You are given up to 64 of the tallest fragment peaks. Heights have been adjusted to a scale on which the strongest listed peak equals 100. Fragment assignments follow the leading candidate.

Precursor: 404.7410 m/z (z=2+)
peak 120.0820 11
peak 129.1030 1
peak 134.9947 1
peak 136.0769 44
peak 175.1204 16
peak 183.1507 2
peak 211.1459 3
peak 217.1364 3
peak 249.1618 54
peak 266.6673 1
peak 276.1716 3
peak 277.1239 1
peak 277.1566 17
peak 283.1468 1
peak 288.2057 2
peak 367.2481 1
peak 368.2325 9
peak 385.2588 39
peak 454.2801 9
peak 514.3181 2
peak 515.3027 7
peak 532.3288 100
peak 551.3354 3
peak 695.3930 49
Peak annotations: 175.12: y_1 +R, 288.21: y_2 +I, 385.26: y_3 +P, 532.33: y_4 +F, 266.67: y_4^2, 695.39: y_5 +Y, 277.16: b_2 +IY, 367.25: y_3-18, 368.23: y_3-17, 514.32: y_4-18, 515.30: y_4-17, 249.16: a_2, 183.15: int(PI-28), 211.15: int(PI), 120.08: imm F, 136.08: imm Y
Candidate sequences:
- IYFPIR 0.99
Matched intensity: 94%
Backbone bonds with an ion: 5 of 5
Precursor neutral mass: 807.467 Da

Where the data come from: This one is from Homo sapiens. Method used for fragmentation: HCD.